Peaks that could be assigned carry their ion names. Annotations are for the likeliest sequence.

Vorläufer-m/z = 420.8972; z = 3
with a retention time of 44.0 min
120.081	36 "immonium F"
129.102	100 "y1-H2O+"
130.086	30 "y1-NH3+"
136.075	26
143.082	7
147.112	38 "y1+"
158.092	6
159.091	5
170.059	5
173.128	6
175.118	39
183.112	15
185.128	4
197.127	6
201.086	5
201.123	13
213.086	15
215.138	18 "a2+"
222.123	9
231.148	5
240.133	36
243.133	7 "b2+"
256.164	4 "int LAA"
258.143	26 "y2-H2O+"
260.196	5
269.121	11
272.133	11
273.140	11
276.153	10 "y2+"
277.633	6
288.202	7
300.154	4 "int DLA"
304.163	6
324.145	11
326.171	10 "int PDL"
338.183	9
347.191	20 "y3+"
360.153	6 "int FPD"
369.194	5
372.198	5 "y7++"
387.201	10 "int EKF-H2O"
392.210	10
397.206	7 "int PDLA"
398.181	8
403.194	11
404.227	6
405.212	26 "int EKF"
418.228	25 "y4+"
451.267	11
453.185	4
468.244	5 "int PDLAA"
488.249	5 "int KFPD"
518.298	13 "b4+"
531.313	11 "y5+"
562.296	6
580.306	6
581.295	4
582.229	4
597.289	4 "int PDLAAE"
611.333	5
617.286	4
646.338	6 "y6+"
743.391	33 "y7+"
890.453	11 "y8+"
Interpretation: LEKFPDLAAEK, 99%
Chemical formula: C58H93N13O18
Theoretical neutral mass: 1259.6762 Da
Intensity explained: 57%
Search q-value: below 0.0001
Protein: Coiled-coil domain-containing protein 25 (Ccdc25, Q78PG9)
Residues whose order the peaks leave open: L1-E2

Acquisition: Derived from Mus musculus. Recorded for this sample: material: male germ cells; fraction: fraction 1. Protease for the digest: trypsin. Spectra from Q Exactive HF, fragmentation method HCD.